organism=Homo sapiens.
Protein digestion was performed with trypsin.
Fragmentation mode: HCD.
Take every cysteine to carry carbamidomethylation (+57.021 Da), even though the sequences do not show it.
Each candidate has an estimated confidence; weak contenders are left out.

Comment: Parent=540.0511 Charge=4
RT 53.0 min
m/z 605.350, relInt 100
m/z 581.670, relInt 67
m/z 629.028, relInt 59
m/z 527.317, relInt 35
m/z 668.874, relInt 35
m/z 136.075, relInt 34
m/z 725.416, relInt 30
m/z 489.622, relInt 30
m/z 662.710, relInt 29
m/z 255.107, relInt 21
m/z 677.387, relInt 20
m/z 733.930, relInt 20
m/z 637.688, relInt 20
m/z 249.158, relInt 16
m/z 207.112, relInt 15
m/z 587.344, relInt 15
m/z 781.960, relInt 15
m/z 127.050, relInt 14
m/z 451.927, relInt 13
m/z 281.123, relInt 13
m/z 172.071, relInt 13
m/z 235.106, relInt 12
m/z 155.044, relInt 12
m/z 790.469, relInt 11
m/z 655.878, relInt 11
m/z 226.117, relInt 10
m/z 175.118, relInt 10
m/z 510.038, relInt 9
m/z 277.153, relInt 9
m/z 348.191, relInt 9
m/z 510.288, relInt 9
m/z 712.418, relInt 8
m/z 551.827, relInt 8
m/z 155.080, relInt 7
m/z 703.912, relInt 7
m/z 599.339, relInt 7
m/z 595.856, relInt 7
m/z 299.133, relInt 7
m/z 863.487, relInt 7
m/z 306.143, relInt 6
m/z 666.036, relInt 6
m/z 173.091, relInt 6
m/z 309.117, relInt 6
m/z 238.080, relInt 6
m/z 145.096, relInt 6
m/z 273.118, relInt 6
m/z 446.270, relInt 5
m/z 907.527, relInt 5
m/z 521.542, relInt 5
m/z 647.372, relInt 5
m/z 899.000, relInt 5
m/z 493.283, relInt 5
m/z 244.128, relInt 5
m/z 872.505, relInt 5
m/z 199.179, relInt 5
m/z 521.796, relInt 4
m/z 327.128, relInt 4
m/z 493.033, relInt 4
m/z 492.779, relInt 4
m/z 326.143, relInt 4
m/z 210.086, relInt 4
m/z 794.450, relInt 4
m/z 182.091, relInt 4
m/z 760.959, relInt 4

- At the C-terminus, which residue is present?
  The residue is arginine (R).

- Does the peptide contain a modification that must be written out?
  No, none to report.

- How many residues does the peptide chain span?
  The peptide has 19 residues.

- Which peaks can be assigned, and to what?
  y_1 (175.118), y_4 (446.270), y_10 2+ (595.856), y_11 2+ (677.387), y_11 3+ (451.927), y_12 2+ (733.930), y_12 3+ (489.622), y_13 2+ (790.469), y_13 3+ (527.317), y_14 3+ (581.670), y_15 2+ (907.527), y_15 3+ (605.350), y_16 3+ (629.028), y_17 3+ (662.710), b_2 (172.071), b_3 (273.118), y_9-NH3 2+ (551.827), y_10-NH3 2+ (587.344), y_11-NH3 2+ (668.874), y_12-NH3 2+ (725.416), y_13-NH3 2+ (781.960), y_14-NH3 2+ (863.487), y_15-NH3 2+ (899.000), b_2-NH3 (155.044), b_3-H2O (255.107), b_4-H2O (326.143), b_4-NH3 (327.128), int. TA-CO (145.096), int. TA-H2O (155.080), int. TA (173.091), int. AY-CO (207.112), int. TAA-H2O (226.117), int. AY (235.106), int. TAA (244.128), int. YL-CO (249.158), int. YL (277.153), int. AAY (306.143), int. AYL (348.191), immonium Y (136.075)

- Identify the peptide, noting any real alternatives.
  GNTAAYLLYAFTRIRSIAR (99%)

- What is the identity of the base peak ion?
  Ion y_15 3+ is the peak at m/z 605.350: the last 15 residues (AYLLYAFTRIRSIAR), charge 3+.

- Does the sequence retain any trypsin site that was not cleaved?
  2 altogether: after R13 and R15.